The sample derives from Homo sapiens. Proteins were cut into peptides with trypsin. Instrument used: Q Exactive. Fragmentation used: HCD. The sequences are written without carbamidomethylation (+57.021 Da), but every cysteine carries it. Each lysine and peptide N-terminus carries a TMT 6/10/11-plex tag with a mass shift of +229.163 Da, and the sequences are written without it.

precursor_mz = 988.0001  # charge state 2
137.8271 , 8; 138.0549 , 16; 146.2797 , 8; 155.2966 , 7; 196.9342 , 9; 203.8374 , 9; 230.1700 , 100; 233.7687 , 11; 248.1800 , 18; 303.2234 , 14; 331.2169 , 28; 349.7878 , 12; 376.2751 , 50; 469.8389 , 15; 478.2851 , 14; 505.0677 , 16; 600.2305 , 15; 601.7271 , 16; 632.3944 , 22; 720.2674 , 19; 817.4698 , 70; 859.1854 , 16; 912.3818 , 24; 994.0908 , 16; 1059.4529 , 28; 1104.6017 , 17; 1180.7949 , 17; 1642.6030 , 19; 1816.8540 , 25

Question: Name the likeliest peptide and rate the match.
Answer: TFCNCFVGQAGQK
Est. probability: 99%
Other candidates: -

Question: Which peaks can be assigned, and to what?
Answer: whole tag = 230.1700, y6 = 817.4698, y1 = 376.2751, b6 = 1059.4529, b1 = 331.2169, b5 = 912.3818, y4 = 632.3944, a1 = 303.2234, b2 = 478.2851